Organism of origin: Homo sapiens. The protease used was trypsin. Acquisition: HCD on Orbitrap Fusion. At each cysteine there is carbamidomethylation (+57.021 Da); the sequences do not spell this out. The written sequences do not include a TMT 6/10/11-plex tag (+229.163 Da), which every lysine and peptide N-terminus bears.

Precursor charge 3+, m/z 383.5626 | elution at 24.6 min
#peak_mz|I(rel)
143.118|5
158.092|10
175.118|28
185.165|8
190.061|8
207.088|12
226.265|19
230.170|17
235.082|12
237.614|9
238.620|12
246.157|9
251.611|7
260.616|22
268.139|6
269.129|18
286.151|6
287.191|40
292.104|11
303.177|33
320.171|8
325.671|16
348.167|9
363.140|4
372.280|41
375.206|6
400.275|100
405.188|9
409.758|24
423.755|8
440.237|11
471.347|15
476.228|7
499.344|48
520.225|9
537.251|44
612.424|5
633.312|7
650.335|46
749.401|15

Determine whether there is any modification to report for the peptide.
Yes. Modification(s): dehydration on D5.

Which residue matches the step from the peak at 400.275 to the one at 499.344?
A gap of 99.069 fits valine (V), residue mass 99.068.

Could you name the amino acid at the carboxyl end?
That is arginine (R).

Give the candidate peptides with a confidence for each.
GLVLD(-18.01)HGAR, 90%

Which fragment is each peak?
158.092 [y1-NH3+] | 175.118 [y1+] | 207.088 [internal D(-18.01)H-CO] | 230.170 [whole tag] | 235.082 [internal D(-18.01)H] | 246.157 [y2+] | 260.616 [y5-NH3++] | 269.129 [y5++] | 286.151 [y3-NH3+] | 287.191 [b1+] | 292.104 [internal D(-18.01)HG] | 303.177 [y3+] | 325.671 [y6++] | 348.167 [internal LD(-18.01)H] | 363.140 [internal D(-18.01)HGA] | 372.280 [a2+] | 375.206 [y7++] | 400.275 [b2+] | 405.188 [internal LD(-18.01)HG] | 423.755 [b6++] | 440.237 [y4+] | 471.347 [a3+] | 499.344 [b3+] | 520.225 [y5-NH3+] | 537.251 [y5+] | 612.424 [b4+] | 633.312 [y6-NH3+] | 650.335 [y6+] | 749.401 [y7+]

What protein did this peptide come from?
T-complex protein 1 subunit zeta (CCT6A, P40227), residues 209 to 217; number of other genes with the same peptide: 1.

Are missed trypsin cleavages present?
None present.

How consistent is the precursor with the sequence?
Calculated m/z: 383.5628; error: -0.4 ppm.